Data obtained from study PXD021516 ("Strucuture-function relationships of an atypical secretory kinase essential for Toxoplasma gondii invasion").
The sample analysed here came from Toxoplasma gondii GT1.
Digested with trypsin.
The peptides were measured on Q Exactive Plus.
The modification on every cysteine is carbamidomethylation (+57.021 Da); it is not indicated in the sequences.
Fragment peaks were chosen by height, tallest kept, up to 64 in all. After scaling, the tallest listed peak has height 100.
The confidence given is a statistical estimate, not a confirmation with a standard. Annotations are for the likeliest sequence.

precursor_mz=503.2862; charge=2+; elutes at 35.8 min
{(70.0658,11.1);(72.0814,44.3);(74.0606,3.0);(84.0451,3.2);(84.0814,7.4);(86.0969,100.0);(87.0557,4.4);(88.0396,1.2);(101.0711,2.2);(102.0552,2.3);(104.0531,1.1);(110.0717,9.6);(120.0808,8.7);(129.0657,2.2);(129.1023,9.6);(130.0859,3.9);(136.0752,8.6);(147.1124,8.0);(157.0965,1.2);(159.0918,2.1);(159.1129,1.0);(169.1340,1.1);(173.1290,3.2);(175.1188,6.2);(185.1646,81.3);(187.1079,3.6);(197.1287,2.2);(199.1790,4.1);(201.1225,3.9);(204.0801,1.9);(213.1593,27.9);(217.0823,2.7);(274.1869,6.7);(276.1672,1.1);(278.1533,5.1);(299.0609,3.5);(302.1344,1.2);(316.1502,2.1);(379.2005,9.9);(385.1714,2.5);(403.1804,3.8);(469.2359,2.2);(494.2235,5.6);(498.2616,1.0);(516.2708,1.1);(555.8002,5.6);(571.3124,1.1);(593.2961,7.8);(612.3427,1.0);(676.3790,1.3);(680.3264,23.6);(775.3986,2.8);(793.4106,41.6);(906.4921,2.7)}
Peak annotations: 147.1124: y1 +K | 278.1533: y2 +M | 379.2005: y3 +T | 494.2235: y4 +D | 593.2961: y5 +V | 680.3264: y6 +S | 793.4106: y7 +I | 906.4921: y8 +I | 213.1593: b2 +VI | 129.1023: y1-H2O | 130.0859: y1-NH3 | 775.3986: y7-H2O | 185.1646: a2 | 159.1129: internal SV-CO | 173.1290: internal IS-CO | 187.1079: internal SV | 201.1225: internal IS | 217.0823: internal DT | 302.1344: internal SVD | 316.1502: internal VDT | 403.1804: internal SVDT | 72.0814: imm(V) | 74.0606: imm(T) | 84.0814: imm(K-NH3) | 86.0969: imm(L/I) | 88.0396: imm(D) | 104.0531: imm(M)
Call: VIISVDTMK [confident, 99%]
PTMs: none; Molecular formula: C44H80N10O14S; Theoretical neutral mass: 1004.5576 Da; Error: +0.2 ppm; Protein match: Dihydropteroate synthase (TGGT1_259550, A0A125YWG2); Protein's organism: Toxoplasma gondii